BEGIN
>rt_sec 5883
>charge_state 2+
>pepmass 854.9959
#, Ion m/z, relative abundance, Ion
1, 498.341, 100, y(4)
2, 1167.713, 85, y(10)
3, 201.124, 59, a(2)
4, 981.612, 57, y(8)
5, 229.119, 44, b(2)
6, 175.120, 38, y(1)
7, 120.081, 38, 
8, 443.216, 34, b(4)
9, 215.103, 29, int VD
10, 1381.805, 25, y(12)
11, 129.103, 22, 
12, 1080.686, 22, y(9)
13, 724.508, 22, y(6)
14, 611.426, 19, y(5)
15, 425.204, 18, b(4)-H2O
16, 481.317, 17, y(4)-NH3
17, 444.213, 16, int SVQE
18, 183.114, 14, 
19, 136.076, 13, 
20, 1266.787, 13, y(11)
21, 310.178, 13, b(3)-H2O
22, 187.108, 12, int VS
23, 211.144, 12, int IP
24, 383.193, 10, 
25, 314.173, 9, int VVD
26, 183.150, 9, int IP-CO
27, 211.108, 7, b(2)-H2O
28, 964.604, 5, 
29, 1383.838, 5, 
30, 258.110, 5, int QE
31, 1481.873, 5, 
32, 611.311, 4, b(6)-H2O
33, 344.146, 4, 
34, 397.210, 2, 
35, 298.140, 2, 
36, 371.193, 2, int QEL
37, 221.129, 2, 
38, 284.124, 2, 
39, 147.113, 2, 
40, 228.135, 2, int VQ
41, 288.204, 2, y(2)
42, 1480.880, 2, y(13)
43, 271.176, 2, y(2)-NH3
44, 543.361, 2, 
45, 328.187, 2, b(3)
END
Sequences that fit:
  EVVDVSVQELIPLLR - confident
Molecular formula: C77H133N19O24
Share of listed intensity explained: 84%
Bonds covered: 11 of 14
Observed mass: 1707.977 Da
Order not fixed by the main ion series: E1-V2, Q8-E9, P12-L13

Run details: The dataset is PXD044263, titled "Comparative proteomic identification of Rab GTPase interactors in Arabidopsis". This one is from Arabidopsis thaliana. Protease: trypsin. Instrument for these spectra: Q Exactive.